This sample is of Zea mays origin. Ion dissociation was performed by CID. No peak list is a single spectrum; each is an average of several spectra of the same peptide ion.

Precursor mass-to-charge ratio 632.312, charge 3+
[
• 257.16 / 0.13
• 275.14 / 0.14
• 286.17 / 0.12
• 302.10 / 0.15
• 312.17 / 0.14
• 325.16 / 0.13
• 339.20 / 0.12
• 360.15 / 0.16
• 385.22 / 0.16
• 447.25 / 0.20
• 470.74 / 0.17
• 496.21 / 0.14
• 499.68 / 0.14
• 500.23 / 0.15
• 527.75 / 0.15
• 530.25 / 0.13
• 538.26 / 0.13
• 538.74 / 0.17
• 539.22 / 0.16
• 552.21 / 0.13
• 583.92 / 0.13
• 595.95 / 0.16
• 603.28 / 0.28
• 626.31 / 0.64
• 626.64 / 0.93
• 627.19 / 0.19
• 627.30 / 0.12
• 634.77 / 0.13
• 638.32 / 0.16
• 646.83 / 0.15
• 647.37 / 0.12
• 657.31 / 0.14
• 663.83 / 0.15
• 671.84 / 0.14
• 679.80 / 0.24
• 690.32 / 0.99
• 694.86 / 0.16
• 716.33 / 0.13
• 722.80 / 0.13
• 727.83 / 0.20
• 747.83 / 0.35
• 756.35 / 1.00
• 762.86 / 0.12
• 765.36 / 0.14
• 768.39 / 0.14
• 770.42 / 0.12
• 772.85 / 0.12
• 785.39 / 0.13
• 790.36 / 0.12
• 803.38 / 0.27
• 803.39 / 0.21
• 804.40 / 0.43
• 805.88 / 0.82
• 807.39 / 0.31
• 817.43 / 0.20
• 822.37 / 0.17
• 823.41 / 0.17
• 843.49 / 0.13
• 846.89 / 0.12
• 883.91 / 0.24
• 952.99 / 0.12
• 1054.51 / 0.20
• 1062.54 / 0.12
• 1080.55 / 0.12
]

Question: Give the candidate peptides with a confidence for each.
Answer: QGVVGDWVNHLSPEMAR
Probability: 99%
Also possible: nothing close

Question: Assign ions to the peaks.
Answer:
  603.28 y5
  690.32 y6
  803.39 y7
  470.74 y8 2+
  1054.51 y9
  527.75 y9 2+
  727.83 y12 2+
  756.35 y13 2+
  805.88 y14 2+
  883.91 y16 2+
  646.83 b12 2+
  785.39 y7-H2O
  747.83 y13-NH3 2+
  846.89 y15-NH3 2+
  538.26 b6-H2O
  823.41 b8-H2O
  257.16 a3
  626.31 p-H2O 3+
  626.64 p-NH3 3+

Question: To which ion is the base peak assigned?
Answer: At m/z 756.35 the ion is y13 2+, which denotes the last 13 residues (GDWVNHLSPEMAR), charge 2+.

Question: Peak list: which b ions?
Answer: b12.

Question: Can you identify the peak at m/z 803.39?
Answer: Assignment for m/z 803.39: y7, i.e. the last 7 residues (LSPEMAR), charge 1+.